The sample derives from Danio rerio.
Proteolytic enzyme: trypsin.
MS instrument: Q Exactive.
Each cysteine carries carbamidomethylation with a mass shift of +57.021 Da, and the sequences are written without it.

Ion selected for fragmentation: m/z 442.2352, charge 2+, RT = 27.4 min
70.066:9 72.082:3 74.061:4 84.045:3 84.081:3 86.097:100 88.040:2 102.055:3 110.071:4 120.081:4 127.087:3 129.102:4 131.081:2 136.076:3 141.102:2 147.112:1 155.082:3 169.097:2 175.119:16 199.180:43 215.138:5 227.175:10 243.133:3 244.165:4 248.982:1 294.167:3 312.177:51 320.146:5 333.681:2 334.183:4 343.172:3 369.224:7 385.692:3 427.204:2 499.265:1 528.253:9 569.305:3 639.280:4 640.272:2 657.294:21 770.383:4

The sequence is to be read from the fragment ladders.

The uncharged mass of the precursor at m/z 442.2352 (2+) is 882.456 Da.

Reading the y ions from the C-terminus, with water plus a proton (19.018) as the start:
y1 175.119: +156.101 = R
y2 312.177: +137.058 = H
y3 427.204: +115.027 = D
y4 528.253: +101.049 = T
y5 657.294: +129.041 = E
y6 770.383: +113.089 = L/I
Intact peptide (MH+) less the final y ion: 113.08 = L/I

LLETDHR matches; calculated mass 882.456 Da. The steps do not tell L from I, so the letters chosen there are not shown by the ladders.

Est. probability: 0.99
Assigned peaks:
ion	m/z
imm. L/I	86.097
y2+	312.177
a2+	199.180
y5+	657.294
y1+	175.119
b2+	227.175
y4+	528.253
y5-H2O++	320.146
LE-CO internal	215.138
y5-H2O+	639.280
y6+	770.383
imm. T	74.061
imm. H	110.071
LE internal	243.133
imm. E-H2O	84.045
y2-H2O+	294.167
imm. E	102.055
y6++	385.692
imm. D	88.040
y5-NH3+	640.272
y3+	427.204